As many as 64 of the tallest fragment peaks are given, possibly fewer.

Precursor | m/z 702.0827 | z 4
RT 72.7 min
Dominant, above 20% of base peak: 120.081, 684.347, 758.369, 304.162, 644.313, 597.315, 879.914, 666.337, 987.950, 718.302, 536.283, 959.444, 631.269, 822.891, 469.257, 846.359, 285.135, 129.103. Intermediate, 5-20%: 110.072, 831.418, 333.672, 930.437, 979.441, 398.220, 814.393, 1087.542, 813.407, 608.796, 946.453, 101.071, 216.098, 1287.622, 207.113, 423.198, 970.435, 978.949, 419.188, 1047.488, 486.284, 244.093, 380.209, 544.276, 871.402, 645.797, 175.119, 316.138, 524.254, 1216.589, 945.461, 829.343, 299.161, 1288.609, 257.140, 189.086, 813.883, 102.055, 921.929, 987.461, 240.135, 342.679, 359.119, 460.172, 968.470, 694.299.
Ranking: {"HFLAQSFN[+0.9840]TNEDIAEKLQSPDDER": "favoured, 75%", "HFLAQSFNTNEDIAEKLQSPDDER as its M+1 isotope": "outside chance, 20%"}
Fragment matches for the first candidate:
imm F 120.081
b6 684.347
y13 2+ 758.369
y2 304.162
y11 2+ 644.313
b5 597.315
y15 2+ 879.914
b6-H2O 666.337
y17 2+ 987.950
y6 718.302
y8 959.444
y5 631.269
y14 2+ 822.891
b4 469.257
y7 846.359
b2 285.135
imm H 110.072
b7 831.418
b6-H2O 2+ 333.672
y16 2+ 930.437
y17-NH3 2+ 979.441
b3 398.220
b7-NH3 814.393
y9 1087.542
b7-H2O 813.407
y10 2+ 608.796
b8 946.453
imm Q 101.071
internal QS 216.098
y11 1287.622
y17-H2O 2+ 978.949
y3 419.188
b9 1047.488
internal NE 244.093
b3-H2O 380.209
y9 2+ 544.276
y15-NH3 2+ 871.402
b11 2+ 645.797
y1 175.119
y5 2+ 316.138
b9 2+ 524.254
y10 1216.589
b5 2+ 299.161
a2 257.140
y14-H2O 2+ 813.883
imm E 102.055
y16-NH3 2+ 921.929
b6 2+ 342.679
internal NED 359.119
b12-H2O 2+ 694.299

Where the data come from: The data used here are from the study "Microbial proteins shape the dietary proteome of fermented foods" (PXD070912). Conditions of this sample: material: tempeh; extract: SDS lysate, S-Trap tryptic peptides. Proteolytic enzyme: trypsin. Data were collected with HCD fragmentation on Orbitrap Exploris 480.